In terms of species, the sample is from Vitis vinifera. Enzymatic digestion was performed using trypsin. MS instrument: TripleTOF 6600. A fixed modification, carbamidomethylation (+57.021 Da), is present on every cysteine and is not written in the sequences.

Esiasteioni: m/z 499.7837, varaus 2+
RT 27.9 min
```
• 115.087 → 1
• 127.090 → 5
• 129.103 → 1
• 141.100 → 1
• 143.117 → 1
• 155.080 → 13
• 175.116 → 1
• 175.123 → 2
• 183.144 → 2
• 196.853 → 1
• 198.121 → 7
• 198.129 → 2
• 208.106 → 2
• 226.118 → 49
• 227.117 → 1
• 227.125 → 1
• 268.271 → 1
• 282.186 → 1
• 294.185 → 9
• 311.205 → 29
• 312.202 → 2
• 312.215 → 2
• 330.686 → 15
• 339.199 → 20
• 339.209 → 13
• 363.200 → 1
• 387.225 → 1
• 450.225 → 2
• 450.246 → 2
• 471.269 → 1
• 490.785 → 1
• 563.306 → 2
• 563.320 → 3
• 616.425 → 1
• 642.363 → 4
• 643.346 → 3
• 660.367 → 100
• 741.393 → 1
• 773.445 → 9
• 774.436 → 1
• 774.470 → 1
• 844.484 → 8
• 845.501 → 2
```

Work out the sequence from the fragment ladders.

Precursor (2+) at m/z 499.7837: neutral mass 997.553 Da.

y ladder (C-terminus first), start = water + proton (19.018):
y1 175.116: +156.098 = R
y3 363.200: +188.084 = perhaps S + T (order unknown)
y4 450.225: +87.025 = S
y5 563.320: +113.095 = L/I
y6 660.367: +97.047 = P
y7 773.445: +113.078 = L/I
y8 844.484: +71.039 = A
Delta (MH+ - last y): 154.08 = perhaps G + P (order unknown)

The b ions, taken from the N-terminus, build up from a proton (1.007):
b2 155.080: +154.073 = perhaps G + P (order unknown)
b3 226.118: +71.038 = A
b4 339.199: +113.081 = L/I

Together the steps give [gap 154.073]ALPLS[gap 188.084]R, with each open stretch written as its mass. Each L may be isoleucine.

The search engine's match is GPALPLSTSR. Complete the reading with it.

GP weighs 154.074, for the gap of 154.073.
TS weighs 188.080, for the gap of 188.084.
The peptide's calculated mass is 997.556 Da.

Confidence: secure, 99%
Assignments: 175.116 -> y1; 363.200 -> y3; 450.225 -> y4; 563.320 -> y5; 660.367 -> y6; 330.686 -> y6^2+; 773.445 -> y7; 387.225 -> y7^2+; 844.484 -> y8; 471.269 -> y9^2+; 155.080 -> b2; 226.118 -> b3; 339.199 -> b4; 642.363 -> y6-H2O; 643.346 -> y6-NH3; 208.106 -> b3-H2O; 127.090 -> a2; 198.121 -> a3; 311.205 -> a4; 490.785 -> precursor-H2O^2+; 227.117 -> b3 isotope; 227.125 -> b3 isotope; 312.215 -> a4 isotope; 774.436 -> y7 isotope; 845.501 -> y8 isotope